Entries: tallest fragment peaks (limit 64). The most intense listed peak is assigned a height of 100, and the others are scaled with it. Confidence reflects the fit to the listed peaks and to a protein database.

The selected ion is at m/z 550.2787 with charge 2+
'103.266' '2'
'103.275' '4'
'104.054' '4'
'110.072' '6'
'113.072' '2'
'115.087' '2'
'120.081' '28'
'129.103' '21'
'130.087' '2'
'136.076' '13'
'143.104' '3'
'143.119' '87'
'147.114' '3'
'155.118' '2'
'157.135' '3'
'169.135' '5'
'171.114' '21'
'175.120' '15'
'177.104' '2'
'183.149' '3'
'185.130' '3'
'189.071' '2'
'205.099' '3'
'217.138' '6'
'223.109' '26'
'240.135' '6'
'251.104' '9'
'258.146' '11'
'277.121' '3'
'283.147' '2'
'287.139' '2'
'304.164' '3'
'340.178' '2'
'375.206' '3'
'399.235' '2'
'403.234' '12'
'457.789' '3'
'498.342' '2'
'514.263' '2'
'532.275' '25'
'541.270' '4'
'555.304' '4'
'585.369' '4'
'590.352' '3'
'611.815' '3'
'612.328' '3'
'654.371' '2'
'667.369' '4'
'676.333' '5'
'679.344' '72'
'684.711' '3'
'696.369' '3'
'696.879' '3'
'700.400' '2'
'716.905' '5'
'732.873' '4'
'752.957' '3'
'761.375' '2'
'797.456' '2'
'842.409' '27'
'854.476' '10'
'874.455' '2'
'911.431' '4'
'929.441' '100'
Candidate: GISYFEVER (prob. 99%)
Modified residues: none; Mass error: +7.5 ppm; Bonds covered: 7 of 8; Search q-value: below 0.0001; Source protein: Ribonuclease P protein component (rnpA, A0A8S0WVS2); Position in protein: 88-96; Observed mass: 1098.543 Da
Fragment assignments: 120.081 [imm(F)], 136.076 [imm(Y)], 143.119 [a2], 171.114 [b2], 175.120 [y1], 223.109 [int(SY-CO)], 240.135 [b3-H2O], 251.104 [int(SY)], 258.146 [b3], 277.121 [int(FE)], 287.139 [y2-NH3], 304.164 [y2], 340.178 [y5++], 403.234 [y3], 514.263 [y4-H2O], 532.275 [y4], 541.270 [p-H2O++], 679.344 [y5], 842.409 [y6], 911.431 [y7-H2O], 929.441 [y7]

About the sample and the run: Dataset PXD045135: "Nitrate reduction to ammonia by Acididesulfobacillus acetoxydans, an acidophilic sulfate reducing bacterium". The sample was obtained from Acididesulfobacillus acetoxydans. Recorded for this sample: strain: DSM 29876; material: cells; medium: anoxic basal medium with glycerol and yeast extract; time: mid-exponential phase; treatment: nitrate as electron acceptor (20 mM nitrate). Enzymatic digestion was performed using trypsin. Instrument: Orbitrap Exploris 480; fragmentation: HCD.